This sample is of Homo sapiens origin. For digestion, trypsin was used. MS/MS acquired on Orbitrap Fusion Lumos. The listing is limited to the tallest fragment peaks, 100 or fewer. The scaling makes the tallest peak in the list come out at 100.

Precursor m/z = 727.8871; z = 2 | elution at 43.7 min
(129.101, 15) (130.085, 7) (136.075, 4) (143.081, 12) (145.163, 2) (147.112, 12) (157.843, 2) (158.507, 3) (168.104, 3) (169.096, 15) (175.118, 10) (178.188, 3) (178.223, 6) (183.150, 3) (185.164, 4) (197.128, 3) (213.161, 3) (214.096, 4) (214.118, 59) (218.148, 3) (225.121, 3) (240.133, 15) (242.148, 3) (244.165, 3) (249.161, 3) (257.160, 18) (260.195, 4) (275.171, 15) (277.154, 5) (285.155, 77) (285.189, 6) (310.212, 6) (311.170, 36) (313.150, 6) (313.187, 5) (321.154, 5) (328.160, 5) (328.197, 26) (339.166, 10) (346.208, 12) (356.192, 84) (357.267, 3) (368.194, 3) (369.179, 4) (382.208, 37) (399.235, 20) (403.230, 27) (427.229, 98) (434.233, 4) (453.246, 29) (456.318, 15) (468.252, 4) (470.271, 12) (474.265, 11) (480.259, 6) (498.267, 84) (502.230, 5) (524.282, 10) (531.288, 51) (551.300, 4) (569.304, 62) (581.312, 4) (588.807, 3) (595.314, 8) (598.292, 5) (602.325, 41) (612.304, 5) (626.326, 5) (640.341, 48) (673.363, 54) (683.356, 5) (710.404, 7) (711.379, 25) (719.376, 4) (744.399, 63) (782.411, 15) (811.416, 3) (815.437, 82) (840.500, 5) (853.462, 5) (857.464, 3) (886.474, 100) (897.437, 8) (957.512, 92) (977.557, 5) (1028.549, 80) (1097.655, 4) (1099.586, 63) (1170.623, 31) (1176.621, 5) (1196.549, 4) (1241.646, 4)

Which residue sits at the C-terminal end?
R = arginine.

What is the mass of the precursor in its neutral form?
The m/z less the proton mass (1.00728), all multiplied by 2, is 1453.760 Da.

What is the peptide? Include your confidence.
QLQQAAQEQAALR [95%]

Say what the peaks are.
175.118 is y1 | 225.121 is b2-NH3 | 242.148 is b2 | 328.160 is int(QQA) | 470.271 is a4 | 480.259 is b4-H2O | 498.267 is b4 | 569.304 is b5 | 640.341 is b6 | 719.376 is prec-NH3++ | 815.437 is y7 | 886.474 is y8 | 897.437 is b8 | 957.512 is y9

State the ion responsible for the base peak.
The peak at m/z 886.474 is assigned to y8, which represents the last 8 residues (AQEQAALR), charge 1+.

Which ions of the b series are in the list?
b2, b4, b5, b6 and b8.

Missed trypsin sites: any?
No missed cleavages.

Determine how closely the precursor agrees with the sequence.
The calculated m/z comes out at 727.8891, for an error of -2.8 ppm.